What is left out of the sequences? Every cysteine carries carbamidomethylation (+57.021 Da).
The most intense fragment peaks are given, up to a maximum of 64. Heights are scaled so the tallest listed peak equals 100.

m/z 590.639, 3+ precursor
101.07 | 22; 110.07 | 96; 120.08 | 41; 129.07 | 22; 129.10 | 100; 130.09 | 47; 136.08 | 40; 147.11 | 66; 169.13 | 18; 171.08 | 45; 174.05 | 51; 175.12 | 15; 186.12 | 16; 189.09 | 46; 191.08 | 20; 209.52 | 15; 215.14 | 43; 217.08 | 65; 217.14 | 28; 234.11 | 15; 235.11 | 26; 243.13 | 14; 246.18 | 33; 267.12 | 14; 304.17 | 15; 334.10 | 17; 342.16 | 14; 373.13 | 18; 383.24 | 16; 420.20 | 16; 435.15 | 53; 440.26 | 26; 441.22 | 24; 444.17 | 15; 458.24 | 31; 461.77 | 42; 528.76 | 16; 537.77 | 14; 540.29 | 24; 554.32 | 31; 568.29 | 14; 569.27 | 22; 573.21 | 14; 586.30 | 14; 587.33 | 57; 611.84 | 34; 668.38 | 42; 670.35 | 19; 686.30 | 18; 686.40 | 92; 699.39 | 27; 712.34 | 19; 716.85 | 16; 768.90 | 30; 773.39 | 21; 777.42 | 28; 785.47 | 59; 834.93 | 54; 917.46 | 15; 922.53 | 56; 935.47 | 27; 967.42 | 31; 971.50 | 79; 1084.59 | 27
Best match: TDW[+31.9898]LDGKHVVFGHVK (very likely, 90%)
PTMs: dioxidation on W3
Elemental formula: C81H120N22O23
Calculated mass: 1768.8897 Da
Explained intensity: 59%
Bonds covered: 13 of 14
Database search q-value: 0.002
Taxon: Homo sapiens
Neutral mass: 1768.895 Da
Order not shown by the fragments: G6-K7
Peak assignments: 110.07: Imm-H, 120.08: Imm-F, 129.10: y1-H2O, 130.09: y1-NH3, 147.11: y1, 186.12: internal GK, 189.09: a2, 217.08: b2, 246.18: y2, 304.17: internal VFG, 334.10: internal DW[+31.9898], 342.16: internal FGH, 383.24: y3, 435.15: b3, 440.26: y4, 441.22: internal VFGH, 461.77: y8++, 554.32: y10++, 587.33: y5, 611.84: y11++, 668.38: y12++, 686.40: y6, 768.90: y13-NH3++, 777.42: y13++, 785.47: y7, 834.93: y14++, 922.53: y8, 967.42: b8-H2O

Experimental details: Material from Homo sapiens was analysed. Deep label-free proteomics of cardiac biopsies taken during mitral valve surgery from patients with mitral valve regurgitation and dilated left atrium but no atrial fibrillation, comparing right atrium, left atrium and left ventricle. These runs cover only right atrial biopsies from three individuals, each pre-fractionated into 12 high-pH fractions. Sample details: material: right atrium biopsy; clinical group: mitral valve regurgitation; fraction: 5. Digestion: trypsin. Fragmentation: HCD; instrument: Q Exactive.